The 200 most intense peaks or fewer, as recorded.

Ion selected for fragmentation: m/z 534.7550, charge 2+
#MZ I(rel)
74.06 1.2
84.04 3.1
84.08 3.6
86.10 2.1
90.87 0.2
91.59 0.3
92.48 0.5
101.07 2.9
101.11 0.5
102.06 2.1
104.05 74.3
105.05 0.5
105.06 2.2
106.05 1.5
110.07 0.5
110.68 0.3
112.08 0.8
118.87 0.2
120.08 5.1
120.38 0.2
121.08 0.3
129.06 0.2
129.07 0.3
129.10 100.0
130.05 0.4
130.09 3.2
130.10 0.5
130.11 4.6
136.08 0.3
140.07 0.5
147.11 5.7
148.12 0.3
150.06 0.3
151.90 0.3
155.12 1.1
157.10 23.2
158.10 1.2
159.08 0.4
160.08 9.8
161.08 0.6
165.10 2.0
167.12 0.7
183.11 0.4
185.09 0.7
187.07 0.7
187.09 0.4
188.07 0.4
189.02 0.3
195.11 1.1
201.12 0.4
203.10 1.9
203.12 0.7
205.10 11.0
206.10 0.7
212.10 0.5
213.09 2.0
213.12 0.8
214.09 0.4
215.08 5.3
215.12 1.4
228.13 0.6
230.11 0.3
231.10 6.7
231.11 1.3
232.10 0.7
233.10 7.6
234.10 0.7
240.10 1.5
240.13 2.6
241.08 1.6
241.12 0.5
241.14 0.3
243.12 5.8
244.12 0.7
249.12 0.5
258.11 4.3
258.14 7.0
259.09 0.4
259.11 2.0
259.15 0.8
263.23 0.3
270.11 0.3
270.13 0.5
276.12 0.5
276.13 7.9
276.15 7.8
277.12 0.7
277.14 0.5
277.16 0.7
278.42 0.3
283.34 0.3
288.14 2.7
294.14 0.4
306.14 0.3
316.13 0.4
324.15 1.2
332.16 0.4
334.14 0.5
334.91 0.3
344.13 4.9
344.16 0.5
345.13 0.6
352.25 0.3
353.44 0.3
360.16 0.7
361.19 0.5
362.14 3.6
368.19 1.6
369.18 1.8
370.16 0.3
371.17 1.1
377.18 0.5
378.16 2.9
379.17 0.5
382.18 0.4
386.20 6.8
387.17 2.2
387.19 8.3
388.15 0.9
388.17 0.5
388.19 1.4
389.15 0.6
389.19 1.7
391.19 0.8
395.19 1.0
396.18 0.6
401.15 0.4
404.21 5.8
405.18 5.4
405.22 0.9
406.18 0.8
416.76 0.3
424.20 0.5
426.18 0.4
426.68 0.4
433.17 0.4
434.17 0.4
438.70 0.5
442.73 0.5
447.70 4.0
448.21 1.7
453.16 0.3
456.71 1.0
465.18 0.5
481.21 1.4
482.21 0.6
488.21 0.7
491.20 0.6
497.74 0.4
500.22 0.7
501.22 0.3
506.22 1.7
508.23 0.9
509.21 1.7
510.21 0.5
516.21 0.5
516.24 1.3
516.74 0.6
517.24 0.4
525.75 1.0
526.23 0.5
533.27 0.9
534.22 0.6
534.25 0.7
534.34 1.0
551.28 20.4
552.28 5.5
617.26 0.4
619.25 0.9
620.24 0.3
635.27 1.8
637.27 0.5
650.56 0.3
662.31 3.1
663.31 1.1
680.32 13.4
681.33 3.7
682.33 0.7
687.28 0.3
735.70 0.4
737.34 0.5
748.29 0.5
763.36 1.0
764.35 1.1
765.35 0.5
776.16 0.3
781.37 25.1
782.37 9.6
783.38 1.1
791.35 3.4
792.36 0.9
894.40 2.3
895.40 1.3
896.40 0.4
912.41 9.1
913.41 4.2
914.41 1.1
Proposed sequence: GVMTEFQEK, probability 99%
Modified residues: none
Matched intensity: 84%
Backbone bonds with an ion: 7 of 8
Protein match: UTP--glucose-1-phosphate uridylyltransferase (LOC127355046, A0A8P4GLJ1)
Protein positions: 11-19
Taxon: Dicentrarchus labrax
Annotation: 74.06 [Imm-T], 84.04 [Imm-E-H2O], 84.08 [Imm-K-NH3], 101.07 [Imm-Q], 101.11 [Imm-K], 102.06 [Imm-E], 104.05 [Imm-M], 105.06 [Imm-M isotope], 120.08 [Imm-F], 121.08 [Imm-F isotope], 129.10 [a2], 130.09 [y1-NH3], 147.11 [y1], 148.12 [y1 isotope], 157.10 [b2], 158.10 [b2 isotope], 203.10 [int(TE-CO)], 205.10 [int(MT-CO)], 206.10 [int(MT-CO) isotope], 213.09 [int(TE-H2O)], 214.09 [int(TE-H2O) isotope], 215.08 [int(MT-H2O)], 230.11 [int(QE-CO)], 231.10 [int(TE)], 232.10 [int(TE) isotope], 233.10 [int(MT)], 234.10 [int(MT) isotope], 240.10 [int(QE-H2O)], 249.12 [int(EF-CO)], 258.11 [int(QE)], 258.14 [y2-H2O], 259.11 [int(EF-H2O)], 259.15 [y2-H2O isotope], 270.13 [b3-H2O], 276.13 [int(FQ)], 276.15 [y2], 277.12 [int(EF)], 277.14 [int(FQ) isotope], 277.16 [y2 isotope], 288.14 [b3], 332.16 [int(VMT)], 344.13 [int(MTE-H2O)], 345.13 [int(MTE-H2O) isotope], 360.16 [int(TEF-H2O)], 361.19 [a4], 362.14 [int(MTE)], 371.17 [b4-H2O], 378.16 [int(TEF)], 379.17 [int(TEF) isotope], 382.18 [y6-H2O++], 386.20 [y3-H2O], 387.17 [int(EFQ-H2O)], 387.19 [y3-NH3], 388.17 [int(EFQ-H2O) isotope], 388.19 [y3-NH3 isotope], 389.19 [b4], 391.19 [y6++], 404.21 [y3], 405.18 [int(EFQ)], 405.22 [y3 isotope], 406.18 [int(EFQ) isotope], 447.70 [y7-H2O++], 448.21 [y7-H2O++ isotope], 456.71 [y7++], 500.22 [b5-H2O], 501.22 [b5-H2O isotope], 506.22 [int(TEFQ)], 509.21 [int(MTEF)], 510.21 [int(MTEF) isotope], 525.75 [parent-H2O++], 533.27 [y4-H2O], 534.22 [int(EFQE)], 551.28 [y4], 552.28 [y4 isotope], 662.31 [y5-H2O], 663.31 [y5-H2O isotope], 680.32 [y5], 681.33 [y5 isotope], 682.33 [y5 2nd isotope], 763.36 [y6-H2O], 764.35 [y6-NH3], 765.35 [y6-NH3 isotope], 781.37 [y6], 782.37 [y6 isotope], 783.38 [y6 2nd isotope], 894.40 [y7-H2O], 895.40 [y7-H2O isotope], 896.40 [y7-H2O 2nd isotope], 912.41 [y7], 913.41 [y7 isotope]

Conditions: The sample was taken from Dicentrarchus labrax. The sample: material: liver; time: 85 days of feeding. Digestion: trypsin. Spectrometer: Q Exactive.